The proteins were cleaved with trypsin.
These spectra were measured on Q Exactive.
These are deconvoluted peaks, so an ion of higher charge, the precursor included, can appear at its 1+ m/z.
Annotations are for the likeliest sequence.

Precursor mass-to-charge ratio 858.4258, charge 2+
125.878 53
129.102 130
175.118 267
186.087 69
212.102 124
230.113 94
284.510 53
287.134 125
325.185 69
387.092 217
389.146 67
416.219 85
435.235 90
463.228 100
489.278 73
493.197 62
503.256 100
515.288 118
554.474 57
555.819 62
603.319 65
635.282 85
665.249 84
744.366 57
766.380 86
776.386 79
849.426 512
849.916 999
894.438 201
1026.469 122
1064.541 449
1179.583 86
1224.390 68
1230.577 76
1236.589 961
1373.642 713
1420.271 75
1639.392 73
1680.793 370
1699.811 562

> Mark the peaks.
849.916: p-NH3^2+ | 1236.589: y11 | 1373.642: y12 | 849.426: p-H2O^2+ | 1064.541: y9 | 175.118: y1 | 894.438: y7 | 212.102: b2-H2O | 463.228: b4-NH3 | 230.113: b2 | 766.380: y6 | 1179.583: y10 | 635.282: b6-NH3 | 489.278: y4 | 325.185: b3-H2O | 603.319: y5

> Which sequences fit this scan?
QTLHGDGIQYNSLNR
Reliability: 99%
Also possible: none found